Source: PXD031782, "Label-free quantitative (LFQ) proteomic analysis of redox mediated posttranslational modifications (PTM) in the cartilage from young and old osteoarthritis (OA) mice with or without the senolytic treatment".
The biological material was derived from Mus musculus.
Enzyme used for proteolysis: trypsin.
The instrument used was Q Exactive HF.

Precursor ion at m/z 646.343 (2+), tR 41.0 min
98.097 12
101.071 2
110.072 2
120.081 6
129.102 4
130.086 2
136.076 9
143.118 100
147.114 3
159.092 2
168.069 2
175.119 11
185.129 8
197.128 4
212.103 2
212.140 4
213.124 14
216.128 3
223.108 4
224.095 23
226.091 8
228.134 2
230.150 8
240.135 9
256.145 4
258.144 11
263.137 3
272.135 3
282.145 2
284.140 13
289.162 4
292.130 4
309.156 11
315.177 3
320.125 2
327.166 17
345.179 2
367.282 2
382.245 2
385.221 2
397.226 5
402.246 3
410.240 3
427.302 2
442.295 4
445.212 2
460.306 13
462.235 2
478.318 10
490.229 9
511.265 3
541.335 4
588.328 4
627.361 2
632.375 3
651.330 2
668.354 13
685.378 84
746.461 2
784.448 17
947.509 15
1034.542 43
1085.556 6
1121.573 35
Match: [Carbamidomethyl]-ISSYVPWINR 90%
Modified residues: carbamidomethylation on the N-terminus; Formula: C60H90N16O16; Calculated mass: 1290.6721 Da; Bond coverage: 9 of 9; Protein match: Mast cell protease 4 (Mcpt4, P21812); Species: Mus musculus; Neutral mass: 1290.671 Da; Order taken from the database: none
Fragment ions: 136.076 (imm. Y), 143.118 (a1), 159.092 (imm. W), 175.119 (y1), 197.128 (int. VP), 228.134 (int. IN), 230.150 (a2), 240.135 (b2-H2O), 256.145 (int. PW-CO), 258.144 (b2), 263.137 (int. YV), 272.135 (y2-NH3), 284.140 (int. PW), 289.162 (y2), 327.166 (b3-H2O), 345.179 (b3), 385.221 (y3-NH3), 397.226 (int. PWI), 402.246 (y3), 490.229 (b4-H2O), 511.265 (int. PWIN), 588.328 (y4), 668.354 (y5-NH3), 685.378 (y5), 784.448 (y6), 947.509 (y7), 1034.542 (y8), 1121.573 (y9)